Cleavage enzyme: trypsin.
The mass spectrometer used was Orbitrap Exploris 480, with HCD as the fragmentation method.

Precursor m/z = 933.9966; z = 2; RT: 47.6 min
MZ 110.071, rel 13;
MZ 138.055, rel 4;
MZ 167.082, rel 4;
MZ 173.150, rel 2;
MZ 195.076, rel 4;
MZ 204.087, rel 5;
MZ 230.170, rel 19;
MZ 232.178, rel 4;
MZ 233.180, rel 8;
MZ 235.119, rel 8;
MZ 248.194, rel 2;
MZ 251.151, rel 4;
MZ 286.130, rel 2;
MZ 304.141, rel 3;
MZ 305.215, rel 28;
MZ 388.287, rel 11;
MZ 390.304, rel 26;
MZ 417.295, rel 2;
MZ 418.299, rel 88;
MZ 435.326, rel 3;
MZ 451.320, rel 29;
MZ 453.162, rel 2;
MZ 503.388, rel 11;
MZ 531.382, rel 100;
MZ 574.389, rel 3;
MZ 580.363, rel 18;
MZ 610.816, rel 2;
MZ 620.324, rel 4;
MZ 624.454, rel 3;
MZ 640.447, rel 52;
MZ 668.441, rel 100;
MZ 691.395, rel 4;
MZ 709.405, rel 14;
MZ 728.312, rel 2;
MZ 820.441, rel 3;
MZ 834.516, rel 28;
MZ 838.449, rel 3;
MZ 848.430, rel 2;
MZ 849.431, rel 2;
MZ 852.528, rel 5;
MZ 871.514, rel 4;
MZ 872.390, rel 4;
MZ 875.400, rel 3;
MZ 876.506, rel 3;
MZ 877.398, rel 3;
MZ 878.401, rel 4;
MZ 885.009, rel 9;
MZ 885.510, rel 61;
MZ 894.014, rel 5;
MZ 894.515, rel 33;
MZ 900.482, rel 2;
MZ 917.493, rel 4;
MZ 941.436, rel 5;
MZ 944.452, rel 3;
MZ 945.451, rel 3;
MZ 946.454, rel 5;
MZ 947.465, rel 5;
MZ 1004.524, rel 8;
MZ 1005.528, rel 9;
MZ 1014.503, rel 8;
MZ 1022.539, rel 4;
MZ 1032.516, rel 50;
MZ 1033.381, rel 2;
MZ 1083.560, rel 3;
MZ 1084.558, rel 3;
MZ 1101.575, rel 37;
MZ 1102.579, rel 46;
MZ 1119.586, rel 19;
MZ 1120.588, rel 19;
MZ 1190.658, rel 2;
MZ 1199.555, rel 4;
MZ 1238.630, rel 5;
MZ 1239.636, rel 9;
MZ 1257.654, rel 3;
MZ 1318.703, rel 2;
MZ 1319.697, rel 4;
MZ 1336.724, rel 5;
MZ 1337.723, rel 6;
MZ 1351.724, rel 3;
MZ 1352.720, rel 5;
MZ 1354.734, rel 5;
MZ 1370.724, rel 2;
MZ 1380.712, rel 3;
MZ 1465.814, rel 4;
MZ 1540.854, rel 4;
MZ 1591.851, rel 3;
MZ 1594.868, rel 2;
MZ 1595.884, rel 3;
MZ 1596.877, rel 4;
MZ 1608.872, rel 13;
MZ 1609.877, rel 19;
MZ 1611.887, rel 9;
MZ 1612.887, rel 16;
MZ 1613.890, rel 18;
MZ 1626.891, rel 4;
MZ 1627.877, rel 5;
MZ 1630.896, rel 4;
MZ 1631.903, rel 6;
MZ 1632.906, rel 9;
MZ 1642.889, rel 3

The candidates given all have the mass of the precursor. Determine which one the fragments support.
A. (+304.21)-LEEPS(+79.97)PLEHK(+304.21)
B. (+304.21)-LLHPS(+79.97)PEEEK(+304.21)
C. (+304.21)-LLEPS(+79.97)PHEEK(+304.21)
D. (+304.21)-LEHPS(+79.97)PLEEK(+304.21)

(+304.21)-LLHPS(+79.97)PEEEK(+304.21), listed as B. Count of matched b and y ions: 2 for A, 8 for B, 5 for C and 4 for D.

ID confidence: very high
Annotated peaks:
110.071  immonium H
235.119  HP internal
251.151  LH internal
305.215  intact tag
390.304  a1
418.299  b1
451.320  y1
503.388  a2
531.382  b2
580.363  y2
640.447  a3
668.441  b3
691.395  y3-H2O
709.405  y3
820.441  y4-H2O
834.516  b5-H3PO4
838.449  y4
885.009  p-H3PO4++
917.493  y5-H2O
1004.524  y6-H3PO4
1005.528  y6-H3PO4 isotope
1101.575  y7-H3PO4
1102.579  y7-H3PO4 isotope
1199.555  y7
1238.630  y8-H3PO4
1318.703  b9-H3PO4
1351.724  y9-H3PO4